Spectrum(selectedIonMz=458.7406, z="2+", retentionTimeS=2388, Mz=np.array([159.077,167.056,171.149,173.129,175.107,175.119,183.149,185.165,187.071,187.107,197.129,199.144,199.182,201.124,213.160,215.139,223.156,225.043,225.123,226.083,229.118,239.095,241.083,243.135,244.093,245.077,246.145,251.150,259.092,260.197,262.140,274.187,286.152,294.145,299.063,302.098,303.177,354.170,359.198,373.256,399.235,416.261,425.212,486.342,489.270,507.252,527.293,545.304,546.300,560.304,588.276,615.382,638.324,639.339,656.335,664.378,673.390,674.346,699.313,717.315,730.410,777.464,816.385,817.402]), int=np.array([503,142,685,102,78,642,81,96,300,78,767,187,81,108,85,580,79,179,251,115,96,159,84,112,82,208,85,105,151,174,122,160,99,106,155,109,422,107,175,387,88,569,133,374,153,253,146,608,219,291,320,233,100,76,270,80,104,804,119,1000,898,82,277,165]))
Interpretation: GEDEIVVR (95%)
Modifications: none; Calculated monoisotopic mass: 915.4662 Da; Bonds covered: 6 of 7; Protein match: Putative arsenical pump-driving ATPase 1 (arsA1, O66908); Organism: Aquifex aeolicus; Observed mass: 915.467 Da; Residues whose order the peaks leave open: G1-E2
Identified fragments:
- 159.077: a2
- 175.119: y1
- 187.071: b2
- 274.187: y2
- 302.098: b3
- 373.256: y3
- 486.342: y4
- 615.382: y5
- 730.410: y6

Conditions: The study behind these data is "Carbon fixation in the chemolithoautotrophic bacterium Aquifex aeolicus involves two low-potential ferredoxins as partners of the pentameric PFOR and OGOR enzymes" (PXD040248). Organism of origin: Aquifex aeolicus. The digest was prepared with trypsin. Run on Q Exactive, fragmented with HCD.